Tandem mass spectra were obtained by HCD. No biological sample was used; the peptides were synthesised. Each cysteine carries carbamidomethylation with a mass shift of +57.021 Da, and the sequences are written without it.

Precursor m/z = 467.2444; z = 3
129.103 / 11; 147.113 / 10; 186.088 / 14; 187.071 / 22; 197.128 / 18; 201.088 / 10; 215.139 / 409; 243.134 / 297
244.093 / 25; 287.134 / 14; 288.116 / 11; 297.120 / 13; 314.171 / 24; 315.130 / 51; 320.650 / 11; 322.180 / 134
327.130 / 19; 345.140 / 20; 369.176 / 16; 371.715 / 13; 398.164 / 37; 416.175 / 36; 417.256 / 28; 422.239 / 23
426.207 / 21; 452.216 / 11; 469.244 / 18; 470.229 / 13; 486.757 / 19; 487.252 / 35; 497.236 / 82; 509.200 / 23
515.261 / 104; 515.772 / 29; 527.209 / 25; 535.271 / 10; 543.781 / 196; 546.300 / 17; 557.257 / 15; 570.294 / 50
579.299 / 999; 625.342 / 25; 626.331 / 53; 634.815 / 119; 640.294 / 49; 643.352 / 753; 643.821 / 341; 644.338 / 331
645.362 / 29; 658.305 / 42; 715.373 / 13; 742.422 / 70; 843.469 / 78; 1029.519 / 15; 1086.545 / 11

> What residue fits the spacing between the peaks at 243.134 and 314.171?
The step is 71.037; alanine (A) has residue mass 71.037 and matches it.

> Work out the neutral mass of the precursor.
The value is 1398.711 Da, the product of (m/z − 1.00728) and 3.

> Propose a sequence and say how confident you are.
LEAGGETVPERNK (prob. 0.99)

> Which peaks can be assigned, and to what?
y11++: 579.299
y5: 643.352
a2: 215.139
y12++: 643.821
b2: 243.134
y10++: 543.781
y5++: 322.180
y12-H2O++: 634.815
y7: 843.469
y6: 742.422
y5-NH3: 626.331
int(EAGG): 315.130
b11++: 570.294
b7-H2O: 640.294
b7: 658.305
y3: 417.256
y5-H2O: 625.342
int(GGE): 244.093
b3: 314.171
y7++: 422.239
int(GE): 187.071
int(GGET): 345.140
y8++: 486.757
int(VP): 197.128
y4: 546.300
b6: 557.257
int(AGG): 186.088
y6++: 371.715
y1-H2O: 129.103
y10: 1086.545
y10-NH3++: 535.271
int(EA): 201.088
y1: 147.113

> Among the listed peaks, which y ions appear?
y1, y3, y4, y5, y6, y7, y8, y10, y11 and y12.

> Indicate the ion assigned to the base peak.
Ion y11++ is the peak at m/z 579.299: the last 11 residues (AGGETVPERNK), charge 2+.

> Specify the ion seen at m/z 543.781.
For m/z 543.781, the assignment is y10++: the last 10 residues (GGETVPERNK), charge 2+.

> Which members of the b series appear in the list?
b2, b3, b6, b7 and b11.